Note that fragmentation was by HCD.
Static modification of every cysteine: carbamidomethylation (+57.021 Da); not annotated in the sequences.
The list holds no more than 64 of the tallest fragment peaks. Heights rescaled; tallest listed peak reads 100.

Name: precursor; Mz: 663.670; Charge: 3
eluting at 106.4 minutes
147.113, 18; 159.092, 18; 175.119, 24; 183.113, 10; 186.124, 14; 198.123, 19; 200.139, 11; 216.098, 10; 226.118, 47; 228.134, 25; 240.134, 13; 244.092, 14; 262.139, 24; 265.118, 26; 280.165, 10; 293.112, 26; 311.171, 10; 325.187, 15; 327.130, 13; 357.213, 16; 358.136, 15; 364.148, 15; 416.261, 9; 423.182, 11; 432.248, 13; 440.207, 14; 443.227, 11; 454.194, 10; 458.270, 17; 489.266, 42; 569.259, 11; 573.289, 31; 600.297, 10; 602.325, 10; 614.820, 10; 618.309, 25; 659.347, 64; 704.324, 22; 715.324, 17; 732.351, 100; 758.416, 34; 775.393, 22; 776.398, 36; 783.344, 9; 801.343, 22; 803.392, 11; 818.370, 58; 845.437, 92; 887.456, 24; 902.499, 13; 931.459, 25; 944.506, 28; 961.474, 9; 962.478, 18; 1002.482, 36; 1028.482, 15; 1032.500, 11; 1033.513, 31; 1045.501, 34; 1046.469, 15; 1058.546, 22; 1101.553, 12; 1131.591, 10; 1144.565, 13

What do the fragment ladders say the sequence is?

A precursor at m/z 663.670 with charge 3+ means a neutral mass of 1987.988 Da.

y ladder (C-terminus first), start = water + proton (19.018):
y1 147.113: +128.095 = K
y2 262.139: +115.026 = D
y4 432.248: +170.109 = tentatively A + V, or G + L/I, order unknown
y5 489.266: +57.018 = G
y6 618.309: +129.043 = E
y7 732.351: +114.042 = N
y8 845.437: +113.086 = L/I
y9 944.506: +99.069 = V
y10 1058.546: +114.040 = N
End of the y ladder to MH+: 930.45 = a gap that this step does not resolve

b ions in order from the N-terminus, measured from a proton (1.007):
b ion 357.213: +356.206 = a gap that this step does not resolve
b ion 573.289: +216.076 = tentatively D + T, or E + S, order unknown
b ion 704.324: +131.035 = M
b ion 818.370: +114.046 = N
b ion 931.459: +113.089 = L/I
b ion 1045.501: +114.042 = N
b ion 1144.565: +99.064 = V

Together the steps give {356.206}{216.076}MNLNVLNEG{170.109}DK, with each open stretch written as its mass. Read L as L or I.

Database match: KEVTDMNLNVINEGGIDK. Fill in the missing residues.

356.206: KEV, 356.206 by calculation
216.076: TD, 216.075 by calculation
170.109: GI, 170.106 by calculation
Peptide mass: 1987.988 Da (calculated).

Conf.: 0.99
Fragment annotation:
  147.113 y1
  200.139 NL-CO internal
  216.098 NE-CO internal
  228.134 NL internal
  240.134 b2-H2O
  244.092 NE internal
  262.139 y2
  357.213 b3
  358.136 NEGG internal
  432.248 y4
  489.266 y5
  573.289 b5
  600.297 y6-H2O
  618.309 y6
  704.324 b6
  715.324 y7-NH3
  732.351 y7
  801.343 b7-NH3
  818.370 b7
  845.437 y8
  931.459 b8
  944.506 y9
  1045.501 b9
  1058.546 y10
  1144.565 b10